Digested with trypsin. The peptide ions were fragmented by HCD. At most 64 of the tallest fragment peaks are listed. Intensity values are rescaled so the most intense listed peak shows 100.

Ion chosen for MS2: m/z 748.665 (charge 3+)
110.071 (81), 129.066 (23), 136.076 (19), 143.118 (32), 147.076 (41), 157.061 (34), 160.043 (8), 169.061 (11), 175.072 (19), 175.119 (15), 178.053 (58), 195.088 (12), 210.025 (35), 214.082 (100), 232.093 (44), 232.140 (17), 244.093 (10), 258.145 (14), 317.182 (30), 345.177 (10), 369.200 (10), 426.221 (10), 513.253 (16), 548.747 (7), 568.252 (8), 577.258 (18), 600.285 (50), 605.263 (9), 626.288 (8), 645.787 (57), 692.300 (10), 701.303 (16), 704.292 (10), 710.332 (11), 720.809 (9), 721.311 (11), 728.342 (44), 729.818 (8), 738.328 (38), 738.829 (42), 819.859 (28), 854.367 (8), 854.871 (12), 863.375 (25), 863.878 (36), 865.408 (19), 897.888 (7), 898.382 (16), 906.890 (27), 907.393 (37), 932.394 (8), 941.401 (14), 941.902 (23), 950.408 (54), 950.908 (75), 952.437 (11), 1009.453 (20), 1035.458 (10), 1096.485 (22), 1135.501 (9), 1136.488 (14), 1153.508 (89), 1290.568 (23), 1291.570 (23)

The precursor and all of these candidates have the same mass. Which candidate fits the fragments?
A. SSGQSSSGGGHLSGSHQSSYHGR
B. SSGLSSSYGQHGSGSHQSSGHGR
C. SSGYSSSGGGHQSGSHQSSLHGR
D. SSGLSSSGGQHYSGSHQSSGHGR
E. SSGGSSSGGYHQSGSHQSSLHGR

Choose B, SSGLSSSYGQHGSGSHQSSGHGR.

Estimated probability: 99%
Annotation: 175.12 (y1) | 232.14 (y2) | 369.20 (y3) | 426.22 (y4) | 513.25 (y5) | 600.29 (y6) | 728.34 (y7) | 865.41 (y8) | 952.44 (y9) | 1009.45 (y10) | 1096.49 (y11) | 548.75 (y11(2+)) | 1153.51 (y12) | 577.26 (y12(2+)) | 1290.57 (y13) | 645.79 (y13(2+)) | 738.33 (y15(2+)) | 819.86 (y16(2+)) | 863.38 (y17(2+)) | 906.89 (y18(2+)) | 950.41 (y19(2+)) | 1035.46 (y21(2+)) | 175.07 (b2) | 232.09 (b3) | 345.18 (b4) | 710.33 (y7-18) | 1135.50 (y12-18) | 1136.49 (y12-17) | 568.25 (y12-18(2+)) | 701.30 (y14-17(2+)) | 729.82 (y15-17(2+)) | 854.37 (y17-18(2+)) | 897.89 (y18-18(2+)) | 898.38 (y18-17(2+)) | 941.40 (y19-18(2+)) | 941.90 (y19-17(2+)) | 157.06 (b2-18) | 214.08 (b3-18) | 147.08 (a2) | 317.18 (a4) | 195.09 (internal HG) | 258.15 (internal SGL) | 110.07 (immonium H) | 136.08 (immonium Y) | 738.83 (y15(2+) isotope) | 854.87 (y17-18(2+) isotope) | 863.88 (y17(2+) isotope) | 907.39 (y18(2+) isotope) | 950.91 (y19(2+) isotope) | 1291.57 (y13 isotope)